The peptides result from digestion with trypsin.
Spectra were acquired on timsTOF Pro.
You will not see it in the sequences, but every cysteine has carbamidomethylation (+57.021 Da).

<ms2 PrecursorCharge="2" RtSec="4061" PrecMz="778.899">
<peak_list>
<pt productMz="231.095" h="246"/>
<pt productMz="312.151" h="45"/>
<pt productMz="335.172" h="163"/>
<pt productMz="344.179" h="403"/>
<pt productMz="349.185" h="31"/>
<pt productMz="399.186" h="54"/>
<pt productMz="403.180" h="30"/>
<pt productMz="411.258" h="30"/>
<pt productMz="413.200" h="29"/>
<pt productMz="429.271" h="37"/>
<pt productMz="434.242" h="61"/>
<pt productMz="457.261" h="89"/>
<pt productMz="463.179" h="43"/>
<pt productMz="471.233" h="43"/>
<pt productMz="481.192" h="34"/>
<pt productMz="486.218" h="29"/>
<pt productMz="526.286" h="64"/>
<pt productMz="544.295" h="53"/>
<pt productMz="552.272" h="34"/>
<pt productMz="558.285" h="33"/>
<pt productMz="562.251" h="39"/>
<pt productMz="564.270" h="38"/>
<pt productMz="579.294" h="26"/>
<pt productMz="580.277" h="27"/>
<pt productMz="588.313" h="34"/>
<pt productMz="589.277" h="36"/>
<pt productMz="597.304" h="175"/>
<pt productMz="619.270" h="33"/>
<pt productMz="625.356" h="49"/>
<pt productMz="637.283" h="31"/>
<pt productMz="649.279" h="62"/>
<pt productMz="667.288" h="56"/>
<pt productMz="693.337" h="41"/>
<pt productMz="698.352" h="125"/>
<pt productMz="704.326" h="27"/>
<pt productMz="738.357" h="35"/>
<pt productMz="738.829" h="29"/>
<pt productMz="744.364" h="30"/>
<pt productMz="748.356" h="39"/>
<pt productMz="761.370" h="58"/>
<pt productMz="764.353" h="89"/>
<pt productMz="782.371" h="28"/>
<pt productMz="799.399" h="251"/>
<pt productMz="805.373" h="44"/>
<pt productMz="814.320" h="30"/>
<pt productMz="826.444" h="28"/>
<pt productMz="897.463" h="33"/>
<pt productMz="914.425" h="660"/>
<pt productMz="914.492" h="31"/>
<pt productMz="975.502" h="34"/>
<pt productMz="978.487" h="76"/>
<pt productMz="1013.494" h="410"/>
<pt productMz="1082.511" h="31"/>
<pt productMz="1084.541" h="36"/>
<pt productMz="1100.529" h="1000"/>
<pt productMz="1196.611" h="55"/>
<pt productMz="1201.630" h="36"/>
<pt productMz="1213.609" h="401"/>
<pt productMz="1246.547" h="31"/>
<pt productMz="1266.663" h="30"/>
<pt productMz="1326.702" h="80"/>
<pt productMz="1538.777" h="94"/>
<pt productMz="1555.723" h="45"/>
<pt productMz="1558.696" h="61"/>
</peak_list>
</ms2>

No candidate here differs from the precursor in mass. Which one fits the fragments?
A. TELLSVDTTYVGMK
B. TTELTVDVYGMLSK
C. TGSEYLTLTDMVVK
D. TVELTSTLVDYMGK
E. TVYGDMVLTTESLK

(A)
Matching b and y ions: 14 for A, 1 for B, 0 for C, 3 for D and 2 for E.

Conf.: 0.99
Fragment assignments:
335.172: y3
434.242: y4
597.304: y5
698.352: y6
799.399: y7
914.425: y8
1013.494: y9
1100.529: y10
1213.609: y11
1326.702: y12
231.095: b2
344.179: b3
457.261: b4
544.295: b5
580.277: y5-NH3
782.371: y7-NH3
1082.511: y10-H2O
526.286: b5-H2O
625.356: b6-H2O
429.271: a4
403.180: int SVDT
481.192: int DTTY